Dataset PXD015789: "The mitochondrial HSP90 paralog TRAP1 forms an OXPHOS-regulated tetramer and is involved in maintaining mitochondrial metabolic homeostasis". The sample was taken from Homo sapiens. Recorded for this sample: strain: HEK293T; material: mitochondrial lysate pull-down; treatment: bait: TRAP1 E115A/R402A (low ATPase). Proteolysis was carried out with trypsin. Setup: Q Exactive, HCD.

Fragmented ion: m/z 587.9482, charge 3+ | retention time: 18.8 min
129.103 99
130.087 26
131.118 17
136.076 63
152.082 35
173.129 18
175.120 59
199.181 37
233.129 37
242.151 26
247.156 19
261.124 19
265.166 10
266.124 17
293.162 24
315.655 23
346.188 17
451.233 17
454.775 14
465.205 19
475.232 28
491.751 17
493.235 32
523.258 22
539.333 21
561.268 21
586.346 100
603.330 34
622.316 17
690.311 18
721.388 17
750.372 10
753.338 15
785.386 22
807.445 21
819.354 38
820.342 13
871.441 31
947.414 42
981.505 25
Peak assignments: 129.103 [y1-18]; 130.087 [y1-17]; 136.076 [imm. Y]; 152.082 [a1]; 265.166 [a2]; 293.162 [b2]; 315.655 [b5(2+)]; 346.188 [b3-18]; 451.233 [int LAEH]; 475.232 [b4-18]; 493.235 [b4]; 523.258 [y8(2+)]; 622.316 [y5]; 721.388 [y6-64]; 785.386 [y6]; 981.505 [y8-64]
Possible identities: {"(+42.01)-HLAEHSPYYEAM(+15.99)KK": "less likely, 35%", "none of these": "more likely than not, 65%"}
Measured neutral mass: 1760.823 Da